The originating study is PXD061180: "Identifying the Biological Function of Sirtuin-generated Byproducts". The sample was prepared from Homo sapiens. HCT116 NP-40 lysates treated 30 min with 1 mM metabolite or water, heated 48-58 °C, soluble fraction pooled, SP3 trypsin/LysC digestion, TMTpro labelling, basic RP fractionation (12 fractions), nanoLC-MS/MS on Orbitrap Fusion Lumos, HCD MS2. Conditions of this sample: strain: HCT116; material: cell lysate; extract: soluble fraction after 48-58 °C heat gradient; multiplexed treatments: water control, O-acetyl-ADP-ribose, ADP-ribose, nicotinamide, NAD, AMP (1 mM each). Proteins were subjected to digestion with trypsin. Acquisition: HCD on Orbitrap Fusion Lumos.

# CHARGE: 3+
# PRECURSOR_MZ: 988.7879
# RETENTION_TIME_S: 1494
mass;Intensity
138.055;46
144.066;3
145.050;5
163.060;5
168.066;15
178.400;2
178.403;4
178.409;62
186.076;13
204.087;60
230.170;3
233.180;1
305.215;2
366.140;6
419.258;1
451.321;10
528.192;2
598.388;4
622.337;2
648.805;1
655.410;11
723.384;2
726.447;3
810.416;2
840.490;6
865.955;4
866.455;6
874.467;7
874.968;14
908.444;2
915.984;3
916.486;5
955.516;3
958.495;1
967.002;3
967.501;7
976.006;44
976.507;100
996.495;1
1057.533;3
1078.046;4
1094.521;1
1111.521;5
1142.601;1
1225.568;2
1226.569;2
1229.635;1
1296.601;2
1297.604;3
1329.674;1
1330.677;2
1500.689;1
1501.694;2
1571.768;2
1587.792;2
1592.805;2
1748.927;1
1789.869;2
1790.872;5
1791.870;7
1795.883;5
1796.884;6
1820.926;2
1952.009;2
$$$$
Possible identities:
- [TMTpro]-N[Glycan:HexNAc2Hex5]TSWDNAGFK[TMTpro]: 90%
Mods: a TMTpro tag on the N-terminus, an N-glycan of composition HexNAc2Hex5 on N1 and a TMTpro tag on K10
Formula: C112[13C]14H196N18[15N]4O58
Intensity explained: 67%
Species: Homo sapiens
Annotated peaks:
- ox HexNAc fragment, 138.06
- ox HexNAc fragment, 144.07
- ox HexNAc-2H2O, 168.07
- ox HexNAc-H2O, 186.08
- ox HexNAc, 204.09
- cleaved tag, 305.22
- ox HexHexNAc, 366.14
- b1, 419.26
- y1, 451.32
- ox Hex2HexNAc, 528.19
- y2, 598.39
- y3, 655.41
- y4, 726.45
- y5, 840.49
- Y0 2+, 874.47
- Y0 2+ isotope, 874.97
- b5, 908.44
- y6, 955.52
- Y1 2+, 976.01
- Y1 2+ isotope, 976.51
- b9, 1297.60
- y9, 1329.67
- y9 isotope, 1330.68